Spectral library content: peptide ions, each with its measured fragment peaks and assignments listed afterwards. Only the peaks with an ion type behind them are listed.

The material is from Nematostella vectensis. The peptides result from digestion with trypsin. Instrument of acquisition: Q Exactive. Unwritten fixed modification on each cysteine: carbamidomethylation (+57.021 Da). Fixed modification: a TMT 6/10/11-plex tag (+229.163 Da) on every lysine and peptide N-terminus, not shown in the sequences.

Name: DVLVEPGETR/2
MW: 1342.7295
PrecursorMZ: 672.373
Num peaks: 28
102.055 9 immonium E
112.087 10 immonium R-NH3
155.081 6 int. PG
158.092 9 y1-NH3
175.118 49 y1
230.169 50 whole tag
259.139 16 y2-NH3
276.165 84 y2
284.123 14 int. EPG
345.195 59 b1
385.170 6 int. PGET
416.269 15 a2
444.264 41 b2
529.352 7 a3
542.255 23 y5-NH3
557.347 59 b3
559.281 100 y5
628.421 8 a4
656.415 51 b4
663.367 9 precursor-H2O(2+)
688.323 9 y6
757.461 12 a5
785.456 77 b5
787.390 14 y7
900.475 18 y8
939.526 5 b7
999.542 33 y9
1068.573 14 b8
How sure: 99%

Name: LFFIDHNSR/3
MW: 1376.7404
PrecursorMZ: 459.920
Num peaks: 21
110.071 93 immonium H
112.087 7 immonium R-NH3
120.080 100 immonium F
175.118 24 y1
230.169 23 whole tag
252.108 6 int. HN
253.092 14 int. DH
262.150 9 y2
315.258 11 a1
343.253 39 b1
359.165 7 y3-NH3
376.192 25 y3
462.326 8 a2
490.320 64 b2
513.250 60 y4
609.393 15 a3
610.266 4 y5-H2O
628.277 32 y5
637.388 34 b3
741.361 6 y6
865.497 11 b5
How sure: 99%

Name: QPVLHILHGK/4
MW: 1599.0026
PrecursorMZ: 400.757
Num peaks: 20
110.071 96 immonium H
223.154 27 int. LH-CO
230.169 30 whole tag
251.149 39 int. LH
330.232 15 a1
358.227 100 b1
364.232 18 int. LHI
376.273 12 y1
433.295 55 y2
455.279 7 b2
526.352 23 a3
554.347 17 b3
570.353 47 y3
667.430 15 b4
683.436 22 y4
776.494 4 a5
796.519 10 y5
804.488 15 b5
917.571 4 b6
933.579 12 y6
How sure: 99%